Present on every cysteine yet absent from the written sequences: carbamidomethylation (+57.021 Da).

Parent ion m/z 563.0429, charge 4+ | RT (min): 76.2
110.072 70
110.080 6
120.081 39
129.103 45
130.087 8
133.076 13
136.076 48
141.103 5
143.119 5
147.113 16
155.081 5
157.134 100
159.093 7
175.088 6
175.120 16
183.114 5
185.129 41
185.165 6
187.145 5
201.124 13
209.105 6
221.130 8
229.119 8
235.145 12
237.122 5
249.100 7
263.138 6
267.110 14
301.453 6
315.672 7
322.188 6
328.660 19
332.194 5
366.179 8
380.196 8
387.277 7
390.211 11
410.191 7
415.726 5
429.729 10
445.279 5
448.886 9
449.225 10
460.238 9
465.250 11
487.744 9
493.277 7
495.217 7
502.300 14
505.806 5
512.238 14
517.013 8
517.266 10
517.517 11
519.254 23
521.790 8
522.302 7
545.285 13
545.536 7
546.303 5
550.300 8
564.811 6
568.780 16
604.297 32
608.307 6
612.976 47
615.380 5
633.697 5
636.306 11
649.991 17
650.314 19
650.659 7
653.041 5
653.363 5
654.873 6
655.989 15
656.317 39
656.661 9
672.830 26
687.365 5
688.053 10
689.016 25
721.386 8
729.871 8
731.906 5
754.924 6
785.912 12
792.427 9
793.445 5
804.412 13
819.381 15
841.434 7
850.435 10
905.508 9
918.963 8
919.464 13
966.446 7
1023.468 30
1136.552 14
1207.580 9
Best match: AIVEHELLHALGFYHEQSR 99%
Chemical formula: C102H153N29O29 | Calculated mass: 2248.1389 Da | Error: +1.6 ppm | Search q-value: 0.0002 | Protein: Meprin A subunit (mep1a.2, B3DKP9) | Taxon: Danio rerio
Fragment annotation: y(1) +R at 175.120 | y(3) +QS at 390.211 | y(4) +E at 519.254 | y(5) +H at 656.317 | y(5)²⁺ at 328.660 | y(6) +Y at 819.381 | y(6)²⁺ at 410.191 | y(7) +F at 966.446 | y(8) +G at 1023.468 | y(8)²⁺ at 512.238 | y(9) +L at 1136.552 | y(9)²⁺ at 568.780 | y(10) +A at 1207.580 | y(10)²⁺ at 604.297 | y(11)²⁺ +H at 672.830 | y(11)³⁺ at 448.886 | y(13)²⁺ +LL at 785.912 | y(14)²⁺ +E at 850.435 | y(15)²⁺ +H at 918.963 | y(15)³⁺ at 612.976 | y(16)³⁺ +E at 655.989 | y(17)³⁺ +V at 689.016 | y(17)⁴⁺ at 517.013 | y(18)⁴⁺ +I at 545.285 | b(2) +AI at 185.129 | b(5) +VEH at 550.300 | b(7) +EL at 792.427 | b(8) +L at 905.508 | b(9)²⁺ +H at 521.790 | y(14)-H2O²⁺ at 841.434 | a(2) at 157.134 | a(5) at 522.302 | int VE-CO at 201.124 | int HA at 209.105 | int VE at 229.119 | int EH-H2O at 249.100 | int EH at 267.110 | int LHA at 322.188 | int VEH at 366.179 | int HEL at 380.196 | int HELL at 493.277 | immonium H at 110.072 | immonium F at 120.081 | immonium Y at 136.076 | y(11)³⁺ isotope at 449.225 | y(17)⁴⁺ isotope at 517.266 | y(17)⁴⁺ 2nd isotope at 517.517 | y(18)⁴⁺ isotope at 545.536 | y(15)²⁺ isotope at 919.464

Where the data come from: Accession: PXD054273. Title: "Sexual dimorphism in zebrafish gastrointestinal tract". The sample comes from Danio rerio. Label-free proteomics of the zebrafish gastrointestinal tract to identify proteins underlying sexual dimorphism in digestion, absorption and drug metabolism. Recorded for this sample: material: gastrointestinal tract. The sample was digested using trypsin. Instrument and fragmentation method: Q Exactive HF, HCD.